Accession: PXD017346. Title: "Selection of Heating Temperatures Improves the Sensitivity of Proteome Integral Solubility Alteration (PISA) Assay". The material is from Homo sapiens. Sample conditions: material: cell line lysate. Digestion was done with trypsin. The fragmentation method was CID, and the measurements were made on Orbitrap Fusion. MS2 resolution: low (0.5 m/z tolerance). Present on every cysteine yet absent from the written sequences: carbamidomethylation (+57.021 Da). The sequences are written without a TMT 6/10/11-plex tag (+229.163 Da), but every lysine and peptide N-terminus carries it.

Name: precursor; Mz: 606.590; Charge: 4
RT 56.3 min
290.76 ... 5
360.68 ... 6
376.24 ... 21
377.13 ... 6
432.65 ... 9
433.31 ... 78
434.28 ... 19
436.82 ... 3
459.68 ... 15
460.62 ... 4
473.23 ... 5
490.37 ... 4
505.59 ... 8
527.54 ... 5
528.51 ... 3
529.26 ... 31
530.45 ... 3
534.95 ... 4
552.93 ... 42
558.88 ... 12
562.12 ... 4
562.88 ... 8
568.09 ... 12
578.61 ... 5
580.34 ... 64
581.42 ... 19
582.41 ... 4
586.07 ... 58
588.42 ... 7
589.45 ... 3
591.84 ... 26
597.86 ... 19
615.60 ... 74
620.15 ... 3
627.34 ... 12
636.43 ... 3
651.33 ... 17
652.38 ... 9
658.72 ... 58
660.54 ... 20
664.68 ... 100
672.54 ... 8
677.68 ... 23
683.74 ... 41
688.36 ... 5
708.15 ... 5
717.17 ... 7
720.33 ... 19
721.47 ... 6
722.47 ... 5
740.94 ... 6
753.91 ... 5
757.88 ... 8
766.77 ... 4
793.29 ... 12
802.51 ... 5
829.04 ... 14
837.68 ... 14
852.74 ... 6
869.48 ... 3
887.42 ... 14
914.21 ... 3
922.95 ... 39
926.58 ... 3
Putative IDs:
- QTFNPTDTNALVAAVAFGK: high
Modifications: only the fixed ones
Share of listed intensity explained: 38%
Bonds covered: 8 of 18
Protein match: Mediator of RNA polymerase II transcription subunit 8 (MED8, Q96G25)
Protein positions: 171-189
Species: Homo sapiens
Observed mass: 2422.331 Da
Order not shown by the fragments: Q1-N4, P5-T6, D7-A10, L11-A14
Annotation:
290.76 ... 5 [unknown]
360.68 ... 6 [unknown]
376.24 ... 21 [y1]
377.13 ... 6 [y1 M+1]
432.65 ... 9 [unknown]
433.31 ... 78 [y2]
434.28 ... 19 [y2 M+1]
436.82 ... 3 [unknown]
459.68 ... 15 [b6(2+)]
460.62 ... 4 [unknown]
473.23 ... 5 [unknown]
490.37 ... 4 [unknown]
505.59 ... 8 [unknown]
527.54 ... 5 [unknown]
528.51 ... 3 [unknown]
529.26 ... 31 [unknown]
530.45 ... 3 [unknown]
534.95 ... 4 [unknown]
552.93 ... 42 [y9(2+)]
558.88 ... 12 [unknown]
562.12 ... 4 [unknown]
562.88 ... 8 [unknown]
568.09 ... 12 [unknown]
578.61 ... 5 [unknown]
580.34 ... 64 [y3]
581.42 ... 19 [y3 M+1]
582.41 ... 4 [unknown]
586.07 ... 58 [unknown]
588.42 ... 7 [unknown]
589.45 ... 3 [unknown]
591.84 ... 26 [unknown]
597.86 ... 19 [unknown]
615.60 ... 74 [unknown]
620.15 ... 3 [unknown]
627.34 ... 12 [unknown]
636.43 ... 3 [unknown]
651.33 ... 17 [y4]
652.38 ... 9 [y4 M+1]
658.72 ... 58 [unknown]
660.54 ... 20 [b10(2+)]
664.68 ... 100 [unknown]
672.54 ... 8 [unknown]
677.68 ... 23 [unknown]
683.74 ... 41 [unknown]
688.36 ... 5 [unknown]
708.15 ... 5 [unknown]
717.17 ... 7 [unknown]
720.33 ... 19 [b4]
721.47 ... 6 [b4 M+1]
722.47 ... 5 [unknown]
740.94 ... 6 [unknown]
753.91 ... 5 [unknown]
757.88 ... 8 [unknown]
766.77 ... 4 [unknown]
793.29 ... 12 [unknown]
802.51 ... 5 [unknown]
829.04 ... 14 [unknown]
837.68 ... 14 [b14(2+)]
852.74 ... 6 [unknown]
869.48 ... 3 [unknown]
887.42 ... 14 [b15(2+)]
914.21 ... 3 [unknown]
922.95 ... 39 [b16(2+)]
926.58 ... 3 [unknown]